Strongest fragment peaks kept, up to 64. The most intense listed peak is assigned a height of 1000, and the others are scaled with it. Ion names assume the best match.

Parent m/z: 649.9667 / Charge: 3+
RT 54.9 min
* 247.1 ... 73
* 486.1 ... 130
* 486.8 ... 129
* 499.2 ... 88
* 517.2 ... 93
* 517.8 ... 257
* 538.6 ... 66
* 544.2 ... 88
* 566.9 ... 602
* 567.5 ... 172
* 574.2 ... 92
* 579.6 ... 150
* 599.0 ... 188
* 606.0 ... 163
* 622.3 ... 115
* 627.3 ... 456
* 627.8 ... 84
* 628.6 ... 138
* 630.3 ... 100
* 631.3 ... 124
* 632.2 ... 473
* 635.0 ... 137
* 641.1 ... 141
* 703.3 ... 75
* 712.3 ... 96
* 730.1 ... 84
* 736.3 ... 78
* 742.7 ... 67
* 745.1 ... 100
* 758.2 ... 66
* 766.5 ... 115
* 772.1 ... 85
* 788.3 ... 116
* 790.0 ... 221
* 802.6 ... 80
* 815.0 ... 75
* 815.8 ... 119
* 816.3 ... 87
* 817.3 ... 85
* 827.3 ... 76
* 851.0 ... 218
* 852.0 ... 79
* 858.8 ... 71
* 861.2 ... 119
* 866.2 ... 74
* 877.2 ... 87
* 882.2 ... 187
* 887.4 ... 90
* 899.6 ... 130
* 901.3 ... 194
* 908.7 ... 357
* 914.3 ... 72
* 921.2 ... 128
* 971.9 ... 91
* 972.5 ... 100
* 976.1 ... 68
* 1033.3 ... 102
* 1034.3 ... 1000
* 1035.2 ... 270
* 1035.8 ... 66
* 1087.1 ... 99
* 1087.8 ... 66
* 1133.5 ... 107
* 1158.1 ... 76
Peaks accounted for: 247.1 is y2, 790.0 is y7, 861.2 is y8, 976.1 is y9, 788.3 is b7, 901.3 is b8, 972.5 is b9, 486.8 is b9^2+, 579.6 is b11^2+, 766.5 is b14^2+, 815.8 is b15^2+, 908.7 is b17^2+, 772.1 is y7-H2O, 544.2 is b5 or b10^2+
Proposed sequence: VETLTDELADAEDEVADL (prob. 0.90)
PTMs: none
Error: -3.2 ppm
Share of listed intensity explained: 20%
From protein: Protein GrpE (grpE, Q9HRY0)
Location: 64-81
Organism: Halobacterium salinarum
Observed mass: 1946.878 Da
Peptide ends: one end was not made by the enzyme
Order not fixed by the main ion series: V1-E7, E12-E14

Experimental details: Species in the dataset: Halobacterium salinarum and Homo sapiens. Experimental condition: strain: NRC-1; material: gas vesicle-depleted cell lysate; medium: complex Halobacterium medium with trace metals (CM+). Proteins were cut into peptides with trypsin. The instrument in this experiment was LTQ Orbitrap; ions were fragmented by CID. Fragment m/z values are accurate only to about 0.5.